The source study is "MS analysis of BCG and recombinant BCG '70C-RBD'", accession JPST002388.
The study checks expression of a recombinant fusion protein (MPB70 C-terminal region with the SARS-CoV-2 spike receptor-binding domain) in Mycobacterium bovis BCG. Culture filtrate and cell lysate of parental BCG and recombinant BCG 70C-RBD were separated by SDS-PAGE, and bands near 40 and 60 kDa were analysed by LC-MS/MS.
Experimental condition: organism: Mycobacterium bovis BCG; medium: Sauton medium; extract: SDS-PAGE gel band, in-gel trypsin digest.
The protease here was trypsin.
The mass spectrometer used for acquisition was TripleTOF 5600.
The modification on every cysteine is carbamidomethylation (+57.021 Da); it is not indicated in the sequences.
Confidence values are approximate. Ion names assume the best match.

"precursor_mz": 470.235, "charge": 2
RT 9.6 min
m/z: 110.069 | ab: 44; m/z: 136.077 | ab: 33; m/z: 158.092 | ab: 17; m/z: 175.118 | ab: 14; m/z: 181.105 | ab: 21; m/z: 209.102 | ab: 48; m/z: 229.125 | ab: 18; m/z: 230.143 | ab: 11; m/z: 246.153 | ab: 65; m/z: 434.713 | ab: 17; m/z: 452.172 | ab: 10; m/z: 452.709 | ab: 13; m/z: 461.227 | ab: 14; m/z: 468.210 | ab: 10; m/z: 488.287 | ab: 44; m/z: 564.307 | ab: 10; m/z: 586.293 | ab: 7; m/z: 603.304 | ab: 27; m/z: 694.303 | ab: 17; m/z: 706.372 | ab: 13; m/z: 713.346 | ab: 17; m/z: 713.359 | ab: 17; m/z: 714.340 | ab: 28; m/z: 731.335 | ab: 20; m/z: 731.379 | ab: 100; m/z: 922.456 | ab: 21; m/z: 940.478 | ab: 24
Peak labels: immonium H = 110.069, y1-NH3 = 158.092, y1 = 175.118, a2 = 181.105, b2 = 209.102, y2-NH3 = 229.125, y2 = 246.153, y7²⁺ = 434.713, precursor-H2O²⁺ = 461.227, y4 = 488.287, y5-NH3 = 586.293, y5 = 603.304, b6 = 694.303, y6-H2O = 713.359, y6-NH3 = 714.340, y6 = 731.379
Ranking: {"AHQDLEAR": "99%"}
Modifications: none
Bond coverage: 6 of 7
Order not shown by the fragments: L5-E6